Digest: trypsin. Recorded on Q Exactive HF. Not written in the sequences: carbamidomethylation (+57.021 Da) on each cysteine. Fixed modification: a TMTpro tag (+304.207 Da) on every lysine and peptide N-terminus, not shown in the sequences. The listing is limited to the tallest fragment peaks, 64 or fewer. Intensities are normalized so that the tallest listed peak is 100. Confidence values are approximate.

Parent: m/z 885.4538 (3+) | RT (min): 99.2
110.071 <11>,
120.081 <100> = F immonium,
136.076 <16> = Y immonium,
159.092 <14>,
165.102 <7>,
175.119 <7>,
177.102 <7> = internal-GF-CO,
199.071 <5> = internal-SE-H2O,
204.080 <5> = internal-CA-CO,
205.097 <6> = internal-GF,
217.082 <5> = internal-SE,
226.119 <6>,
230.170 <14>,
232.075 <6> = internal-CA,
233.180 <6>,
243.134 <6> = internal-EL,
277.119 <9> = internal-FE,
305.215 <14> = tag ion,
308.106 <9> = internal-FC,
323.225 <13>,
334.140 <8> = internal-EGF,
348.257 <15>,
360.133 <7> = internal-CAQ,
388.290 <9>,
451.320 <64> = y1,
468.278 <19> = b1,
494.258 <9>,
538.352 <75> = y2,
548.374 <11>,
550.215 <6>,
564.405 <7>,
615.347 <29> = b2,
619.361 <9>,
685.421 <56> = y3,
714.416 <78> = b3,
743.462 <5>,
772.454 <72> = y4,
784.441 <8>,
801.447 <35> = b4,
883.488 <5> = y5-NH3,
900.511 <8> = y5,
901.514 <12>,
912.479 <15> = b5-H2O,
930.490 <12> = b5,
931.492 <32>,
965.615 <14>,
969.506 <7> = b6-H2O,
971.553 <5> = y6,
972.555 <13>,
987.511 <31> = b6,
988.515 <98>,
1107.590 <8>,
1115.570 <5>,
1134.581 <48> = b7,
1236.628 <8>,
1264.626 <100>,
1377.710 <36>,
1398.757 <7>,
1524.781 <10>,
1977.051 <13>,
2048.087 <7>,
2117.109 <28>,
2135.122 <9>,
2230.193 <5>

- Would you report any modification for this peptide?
  No.

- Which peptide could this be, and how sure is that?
  YFVSEGFELFCAQSFSK
Posterior probability: 0.99

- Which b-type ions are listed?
  b1, b2, b3, b4, b5, b6 and b7.

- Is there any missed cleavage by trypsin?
  None present.